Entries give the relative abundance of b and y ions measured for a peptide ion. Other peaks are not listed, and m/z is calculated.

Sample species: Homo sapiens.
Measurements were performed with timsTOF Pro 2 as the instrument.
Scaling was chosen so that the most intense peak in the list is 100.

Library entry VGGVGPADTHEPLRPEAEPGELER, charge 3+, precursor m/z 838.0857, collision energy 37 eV
add_peak(693.860, 100) [b14++]
add_peak(538.298, 85) [b7+]
add_peak(1100.535, 85) [y20++]
add_peak(987.979, 78) [y17++]
add_peak(879.942, 76) [y15++]
add_peak(1169.569, 76) [b23++]
add_peak(746.891, 73) [y13++]
add_peak(653.325, 70) [b8+]
add_peak(313.187, 43) [b4+]
add_peak(417.246, 42) [y3+]
add_peak(370.208, 36) [b5+]
add_peak(1072.024, 33) [y19++]
add_peak(930.466, 18) [y16++]
add_peak(603.310, 16) [y5+]
add_peak(641.823, 15) [y11++]

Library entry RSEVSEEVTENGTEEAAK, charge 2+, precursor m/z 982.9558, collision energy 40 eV
add_peak(559.283, 100) [b5+]
add_peak(289.187, 84) [y3+]
add_peak(705.341, 50) [y7+]
add_peak(916.437, 39) [b8+]
add_peak(817.369, 18) [b7+]

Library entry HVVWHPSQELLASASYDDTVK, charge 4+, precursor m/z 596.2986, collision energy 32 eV
add_peak(550.767, 100) [b9++]
add_peak(607.309, 86) [b10++]
add_peak(486.246, 28) [b8++]
add_peak(577.283, 24) [y5+]
add_peak(237.135, 22) [b2+]
add_peak(740.346, 19) [y6+]
add_peak(898.415, 18) [y8+]
add_peak(663.851, 16) [b11++]
add_peak(827.378, 14) [y7+]
add_peak(330.174, 13) [b5++]
add_peak(289.145, 12) [y5++]
add_peak(462.256, 12) [y4+]
add_peak(336.203, 12) [b3+]
add_peak(449.711, 12) [y8++]
add_peak(699.370, 12) [b12++]
add_peak(1056.484, 11) [y10+]
add_peak(985.447, 11) [y9+]
add_peak(522.282, 10) [b4+]
add_peak(422.217, 8) [b7++]
add_peak(756.394, 6) [b6+]
add_peak(1100.527, 6) [b9+]
add_peak(347.229, 6) [y3+]
add_peak(778.404, 6) [b14++]
add_peak(414.193, 5) [y7++]
add_peak(659.341, 3) [b5+]